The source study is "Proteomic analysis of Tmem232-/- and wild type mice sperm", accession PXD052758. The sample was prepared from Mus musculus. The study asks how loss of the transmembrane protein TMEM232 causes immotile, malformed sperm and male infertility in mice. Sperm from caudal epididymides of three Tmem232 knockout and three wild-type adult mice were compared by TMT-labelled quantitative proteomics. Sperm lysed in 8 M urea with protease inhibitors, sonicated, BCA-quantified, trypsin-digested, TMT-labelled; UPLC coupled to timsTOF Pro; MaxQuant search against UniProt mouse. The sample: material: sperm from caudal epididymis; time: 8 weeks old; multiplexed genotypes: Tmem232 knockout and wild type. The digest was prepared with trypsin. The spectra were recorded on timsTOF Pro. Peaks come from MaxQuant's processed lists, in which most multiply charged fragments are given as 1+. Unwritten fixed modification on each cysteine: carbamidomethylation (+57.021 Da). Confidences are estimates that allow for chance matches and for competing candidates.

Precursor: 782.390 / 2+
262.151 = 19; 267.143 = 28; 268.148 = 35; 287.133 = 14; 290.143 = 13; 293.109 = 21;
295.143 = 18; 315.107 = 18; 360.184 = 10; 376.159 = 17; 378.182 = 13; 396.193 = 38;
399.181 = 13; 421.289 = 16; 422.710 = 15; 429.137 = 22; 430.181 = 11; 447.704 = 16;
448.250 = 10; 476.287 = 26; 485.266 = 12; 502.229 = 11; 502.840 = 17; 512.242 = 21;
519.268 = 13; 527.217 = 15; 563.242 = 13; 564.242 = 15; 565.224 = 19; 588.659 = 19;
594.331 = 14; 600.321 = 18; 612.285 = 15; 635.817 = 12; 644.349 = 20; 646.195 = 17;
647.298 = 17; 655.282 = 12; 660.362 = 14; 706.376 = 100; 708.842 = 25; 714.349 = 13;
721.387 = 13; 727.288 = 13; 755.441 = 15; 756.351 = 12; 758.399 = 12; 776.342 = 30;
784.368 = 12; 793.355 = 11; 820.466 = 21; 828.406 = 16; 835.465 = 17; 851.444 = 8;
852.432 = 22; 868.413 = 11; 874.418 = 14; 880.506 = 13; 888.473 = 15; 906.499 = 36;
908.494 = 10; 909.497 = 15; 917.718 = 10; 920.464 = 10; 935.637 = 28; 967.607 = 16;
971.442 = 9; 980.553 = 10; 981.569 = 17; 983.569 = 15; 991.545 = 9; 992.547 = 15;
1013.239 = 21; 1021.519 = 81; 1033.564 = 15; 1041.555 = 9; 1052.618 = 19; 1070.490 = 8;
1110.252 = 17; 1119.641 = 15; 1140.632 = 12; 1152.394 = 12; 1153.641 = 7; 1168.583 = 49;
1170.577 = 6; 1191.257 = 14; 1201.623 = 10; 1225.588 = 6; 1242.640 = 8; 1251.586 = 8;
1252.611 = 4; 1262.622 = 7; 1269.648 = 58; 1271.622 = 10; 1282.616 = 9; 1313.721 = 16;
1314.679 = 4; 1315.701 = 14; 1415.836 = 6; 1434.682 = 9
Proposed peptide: FFTFDSLTELTSR
Est. probability: 99%
Calculated monoisotopic mass: 1562.7617 Da; Intensity explained: 29%; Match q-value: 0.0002; Taxon: Mus musculus; Measured neutral mass: 1562.765 Da
Identified fragments:
262.151  y2
295.143  b2
378.182  b3-H2O
396.193  b3
476.287  y4
706.376  y6
708.842  y12^2+
888.473  y8-H2O
906.499  y8
1021.519  y9
1070.490  b9-H2O
1168.583  y10
1252.611  y11-NH3
1269.648  y11